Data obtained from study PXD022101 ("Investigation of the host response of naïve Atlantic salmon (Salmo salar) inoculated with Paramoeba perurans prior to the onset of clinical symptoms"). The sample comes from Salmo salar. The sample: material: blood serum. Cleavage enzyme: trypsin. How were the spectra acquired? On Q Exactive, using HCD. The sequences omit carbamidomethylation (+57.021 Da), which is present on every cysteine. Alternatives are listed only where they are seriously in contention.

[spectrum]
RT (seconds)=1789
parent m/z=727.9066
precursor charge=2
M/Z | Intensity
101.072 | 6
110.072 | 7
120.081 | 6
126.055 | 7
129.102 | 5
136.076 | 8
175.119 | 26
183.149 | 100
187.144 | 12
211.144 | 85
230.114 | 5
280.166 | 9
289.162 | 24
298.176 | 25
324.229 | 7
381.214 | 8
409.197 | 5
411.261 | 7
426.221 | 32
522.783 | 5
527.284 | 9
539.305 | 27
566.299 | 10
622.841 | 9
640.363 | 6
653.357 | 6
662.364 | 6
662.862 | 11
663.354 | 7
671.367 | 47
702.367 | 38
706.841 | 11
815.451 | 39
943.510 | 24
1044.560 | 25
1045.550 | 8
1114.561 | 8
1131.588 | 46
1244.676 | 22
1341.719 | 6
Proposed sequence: IPLSTQLYIHNR
Chance of being right: 99%
Elemental formula: C66H107N19O18; Calculated monoisotopic mass: 1453.8041 Da; Matched intensity: 89%; Order not shown by the fragments: none
Explained peaks: 101.07 imm. Q; 110.07 imm. H; 136.08 imm. Y; 175.12 y1; 183.15 a2; 211.14 b2; 230.11 internal-TQ; 280.17 internal-PLS-H2O; 289.16 y2; 298.18 internal-PLS; 324.23 b3; 409.20 y3-NH3; 411.26 b4; 426.22 y3; 522.78 y8++; 527.28 internal-PLSTQ; 539.31 y4; 566.30 y9++; 622.84 y10++; 640.36 b6; 662.36 y11-H2O++; 671.37 y11++; 702.37 y5; 815.45 y6; 943.51 y7; 1044.56 y8; 1114.56 y9-NH3; 1131.59 y9; 1244.68 y10; 1341.72 y11